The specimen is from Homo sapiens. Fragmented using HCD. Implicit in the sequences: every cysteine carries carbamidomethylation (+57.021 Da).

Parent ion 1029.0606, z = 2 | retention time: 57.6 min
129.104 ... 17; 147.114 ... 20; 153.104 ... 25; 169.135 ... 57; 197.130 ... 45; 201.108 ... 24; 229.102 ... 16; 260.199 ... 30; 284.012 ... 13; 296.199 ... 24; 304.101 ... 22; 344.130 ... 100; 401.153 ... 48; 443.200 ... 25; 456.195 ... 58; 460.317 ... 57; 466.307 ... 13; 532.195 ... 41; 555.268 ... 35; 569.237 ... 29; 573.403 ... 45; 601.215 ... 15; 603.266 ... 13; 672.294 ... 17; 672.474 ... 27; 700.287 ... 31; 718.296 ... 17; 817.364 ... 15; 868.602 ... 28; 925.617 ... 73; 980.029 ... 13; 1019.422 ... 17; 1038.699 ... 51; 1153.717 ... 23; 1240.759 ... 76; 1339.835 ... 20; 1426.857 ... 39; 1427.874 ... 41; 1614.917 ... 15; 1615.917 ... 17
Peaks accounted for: 129.104 (y1-18); 147.114 (y1); 169.135 (a2); 197.130 (b2); 201.108 (int(PM-28)); 229.102 (int(PM)); 260.199 (y2); 296.199 (int(PVV)); 304.101 (int(MDG)); 344.130 (int(PMD)); 401.153 (int(PMDG)); 443.200 (b4); 460.317 (y4); 532.195 (int(PMDGM)); 573.403 (y5); 672.474 (y6); 700.287 (b7-18); 718.296 (b7); 817.364 (b8); 868.602 (y8); 925.617 (y9); 1019.422 (b10); 1038.699 (y10); 1153.717 (y11); 1240.759 (y12); 1339.835 (y13); 1426.857 (y14); 1614.917 (y16); 1615.917 (y16 M+1)
Suggested sequence: VPMDGMSVSDLGPVVLSLLK
Assignment confidence: secure
Mods: none; Calculated mass: 2056.0948 Da; Precursor error: +5.7 ppm; Matched intensity: 79%; Source protein: NmrA-like family domain-containing protein 1 (NMRAL1, Q9HBL8); Order not fixed by the main ion series: V1-P2, M3-D4, G5-M6, P13-V14, S17-L18